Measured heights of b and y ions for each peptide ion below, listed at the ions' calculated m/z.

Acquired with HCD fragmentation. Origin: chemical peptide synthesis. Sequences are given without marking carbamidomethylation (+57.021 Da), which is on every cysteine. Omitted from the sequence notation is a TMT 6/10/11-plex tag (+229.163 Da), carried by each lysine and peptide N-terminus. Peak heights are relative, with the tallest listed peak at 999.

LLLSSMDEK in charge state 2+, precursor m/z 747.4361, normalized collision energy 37
{343.254, 999} [b1]
{376.276, 370} [y1]
{456.338, 869} [b2]
{505.318, 779} [y2]
{569.422, 470} [b3]
{620.345, 190} [y3]
{656.454, 240} [b4]
{743.486, 140} [b5]
{751.386, 130} [y4]
{838.418, 240} [y5]
{874.527, 60} [b6]
{925.450, 470} [y6]
{989.554, 340} [b7]
{1038.534, 340} [y7]
{1118.596, 100} [b8]
{1151.618, 300} [y8]

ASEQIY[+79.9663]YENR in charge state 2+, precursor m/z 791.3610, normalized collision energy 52
{175.119, 719} [y1]
{289.162, 470} [y2]
{301.207, 509} [b1]
{388.239, 420} [b2]
{418.204, 50} [y3]
{517.282, 849} [b3]
{581.268, 70} [y4]
{645.341, 999} [b4]
{758.425, 160} [b5]

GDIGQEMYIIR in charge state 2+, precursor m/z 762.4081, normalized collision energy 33
{175.119, 979} [y1]
{287.192, 130} [b1]
{288.203, 120} [y2]
{401.287, 60} [y3]
{402.219, 999} [b2]
{515.303, 190} [b3]
{564.350, 50} [y4]
{572.324, 110} [b4]
{695.391, 370} [y5]
{700.383, 220} [b5]
{824.433, 60} [y6]
{829.425, 599} [b6]
{952.492, 30} [y7]
{960.466, 410} [b7]
{1009.514, 200} [y8]
{1122.598, 400} [y9]
{1236.613, 160} [b9]
{1237.625, 190} [y10]
{1349.697, 110} [b10]

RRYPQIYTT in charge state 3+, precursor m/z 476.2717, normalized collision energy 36
{120.066, 330} [y1]
{221.113, 80} [y2]
{271.690, 30} [b2^2]
{353.222, 20} [b3^2]
{386.271, 20} [b1]
{401.748, 100} [b4^2]
{465.777, 999} [b5^2]
{522.319, 430} [b6^2]
{603.851, 240} [b7^2]
{654.375, 30} [b8^2]
{930.547, 30} [b5]
{1043.631, 10} [b6]

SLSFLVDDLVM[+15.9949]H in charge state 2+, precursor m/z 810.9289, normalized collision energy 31
{156.077, 999} [y1]
{303.112, 769} [y2]
{317.202, 70} [b1]
{402.181, 160} [y3]
{430.286, 90} [b2]
{515.265, 120} [y4]
{517.318, 110} [b3]
{630.292, 90} [y5]
{664.387, 200} [b4]
{745.319, 40} [y6]
{777.471, 400} [b5]
{876.539, 210} [b6]
{991.566, 250} [b7]
{1106.593, 529} [b8]
{1219.677, 300} [b9]
{1318.746, 260} [b10]
{1465.781, 70} [b11]

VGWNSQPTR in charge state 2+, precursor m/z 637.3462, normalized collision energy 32
{175.119, 669} [y1]
{329.239, 539} [b1]
{373.219, 280} [y3]
{386.260, 150} [b2]
{501.278, 100} [y4]
{572.339, 220} [b3]
{588.310, 150} [y5]
{686.382, 290} [b4]
{702.353, 200} [y6]
{773.414, 260} [b5]
{888.432, 140} [y7]
{901.473, 989} [b6]
{945.454, 999} [y8]
{1099.573, 260} [b8]

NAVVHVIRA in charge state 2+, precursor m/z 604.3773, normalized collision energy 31
{246.156, 190} [y2]
{344.213, 420} [b1]
{375.727, 999} [b5^2]
{415.250, 480} [b2]
{425.261, 769} [b6^2]
{458.309, 130} [y4]
{481.803, 220} [b7^2]
{514.319, 609} [b3]
{559.853, 709} [b8^2]
{595.367, 380} [y5]
{613.387, 679} [b4]
{694.436, 280} [y6]
{750.446, 300} [b5]
{793.504, 260} [y7]
{849.514, 200} [b6]
{864.541, 310} [y8]

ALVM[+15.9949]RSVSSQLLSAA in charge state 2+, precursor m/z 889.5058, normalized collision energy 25
{248.124, 40} [y3]
{301.207, 60} [b1]
{361.208, 50} [y4]
{414.291, 40} [b2]
{501.802, 20} [b7^2]
{513.360, 50} [b3]
{545.318, 30} [b8^2]
{652.863, 120} [b10^2]
{660.395, 20} [b4]
{709.405, 420} [b11^2]
{765.947, 999} [b12^2]
{809.463, 769} [b13^2]
{844.982, 769} [b14^2]
{1002.597, 50} [b7]
{1089.629, 30} [b8]
{1265.652, 30} [y12]
{1304.719, 20} [b10]
{1417.803, 40} [b11]
{1477.804, 30} [y14]
{1530.888, 20} [b12]